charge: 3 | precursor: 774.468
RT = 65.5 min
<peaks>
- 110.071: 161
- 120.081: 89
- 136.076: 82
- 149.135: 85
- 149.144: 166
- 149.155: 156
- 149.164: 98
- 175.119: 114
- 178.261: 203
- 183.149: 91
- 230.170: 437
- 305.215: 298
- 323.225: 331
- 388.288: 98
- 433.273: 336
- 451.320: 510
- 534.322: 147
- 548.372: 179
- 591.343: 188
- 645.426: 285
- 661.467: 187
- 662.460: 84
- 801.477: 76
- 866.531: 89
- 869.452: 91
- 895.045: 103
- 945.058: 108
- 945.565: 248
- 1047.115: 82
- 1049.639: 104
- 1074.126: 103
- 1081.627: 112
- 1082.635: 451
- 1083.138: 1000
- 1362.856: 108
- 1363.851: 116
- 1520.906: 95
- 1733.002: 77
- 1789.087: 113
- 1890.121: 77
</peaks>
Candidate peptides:
#1 (tmtpro)-QTGPISATLVMTRPIK(tmtpro), probability 99%
Formula: C91[13C]14H183N23[15N]4O28S; Theoretical neutral mass: 2320.3798 Da; Explained intensity: 30%; Bond coverage: 8 of 15; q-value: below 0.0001; Residues whose order the peaks leave open: P4-I5, S6-A7, T8-V10, M11-R13, P14-I15
Matched peaks:
<peaks>
- 110.071: 161 ?
- 120.081: 89 ?
- 136.076: 82 ?
- 149.135: 85 ?
- 149.144: 166 ?
- 149.155: 156 ?
- 149.164: 98 ?
- 175.119: 114 ?
- 178.261: 203 ?
- 183.149: 91 ?
- 230.170: 437 ?
- 305.215: 298 intact tag
- 323.225: 331 ?
- 388.288: 98 ?
- 433.273: 336 b1+
- 451.320: 510 y1+
- 534.322: 147 b2+
- 548.372: 179 ?
- 591.343: 188 b3+
- 645.426: 285 ?
- 661.467: 187 y3+
- 662.460: 84 ?
- 801.477: 76 b5+
- 866.531: 89 ?
- 869.452: 91 ?
- 895.045: 103 ?
- 945.058: 108 y15++
- 945.565: 248 ?
- 1047.115: 82 ?
- 1049.639: 104 y6+
- 1074.126: 103 ?
- 1081.627: 112 ?
- 1082.635: 451 ?
- 1083.138: 1000 ?
- 1362.856: 108 y9+
- 1363.851: 116 y9+ isotope
- 1520.906: 95 y11+
- 1733.002: 77 ?
- 1789.087: 113 ?
- 1890.121: 77 ?
</peaks>

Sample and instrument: Source organism: Mus musculus. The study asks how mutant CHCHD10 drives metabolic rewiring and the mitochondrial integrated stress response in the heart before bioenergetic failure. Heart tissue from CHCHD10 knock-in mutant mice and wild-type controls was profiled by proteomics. The sample: material: heart. Digestion was done with trypsin. Instrument: Orbitrap Fusion Lumos; fragmentation: HCD.